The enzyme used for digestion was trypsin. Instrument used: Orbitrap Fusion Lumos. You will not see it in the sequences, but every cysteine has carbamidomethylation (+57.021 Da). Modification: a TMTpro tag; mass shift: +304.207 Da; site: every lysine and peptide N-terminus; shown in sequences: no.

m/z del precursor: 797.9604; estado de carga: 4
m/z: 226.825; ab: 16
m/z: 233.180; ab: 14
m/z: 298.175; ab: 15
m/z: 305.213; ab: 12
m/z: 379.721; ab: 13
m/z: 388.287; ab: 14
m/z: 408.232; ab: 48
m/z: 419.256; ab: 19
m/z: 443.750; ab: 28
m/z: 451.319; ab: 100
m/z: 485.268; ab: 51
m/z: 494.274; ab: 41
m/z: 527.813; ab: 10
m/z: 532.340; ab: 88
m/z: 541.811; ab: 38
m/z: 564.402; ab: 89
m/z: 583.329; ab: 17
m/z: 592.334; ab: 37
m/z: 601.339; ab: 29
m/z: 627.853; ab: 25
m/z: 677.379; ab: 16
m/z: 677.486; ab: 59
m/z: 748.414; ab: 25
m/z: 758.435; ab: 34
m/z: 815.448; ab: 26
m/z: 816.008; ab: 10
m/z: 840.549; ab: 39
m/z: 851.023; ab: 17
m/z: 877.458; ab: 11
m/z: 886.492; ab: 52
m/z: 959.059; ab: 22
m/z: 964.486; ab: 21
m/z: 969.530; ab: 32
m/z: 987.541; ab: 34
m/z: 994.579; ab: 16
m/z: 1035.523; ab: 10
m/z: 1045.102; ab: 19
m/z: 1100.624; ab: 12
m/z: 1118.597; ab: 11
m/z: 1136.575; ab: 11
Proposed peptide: NLPEGATLTASQ(deam)AEKDLYLLK
P(correct): 95%
Could also be: -
Modified residues: deamidation on Q12
Elemental formula: C125[13C]21H241N27[15N]6O44
Organism: Bdellovibrio bacteriovorus
Residues the ladder does not order: P3-E4, S11-Q12, A13-D16
Identified fragments:
- tag ion, 305.21
- b_1, 419.26
- y_1, 451.32
- b_2, 532.34
- y_2, 564.40
- int EKD, 677.38
- y_3, 677.49
- int AEKD, 748.41
- b_4, 758.44
- b_5, 815.45
- y_4, 840.55
- y_9^2+, 851.02
- b_6, 886.49
- y_11^2+, 959.06
- b_7-18, 969.53
- b_7, 987.54
- y_12^2+, 994.58
- y_13^2+, 1045.10
- b_8, 1100.62
- b_16^2+, 1118.60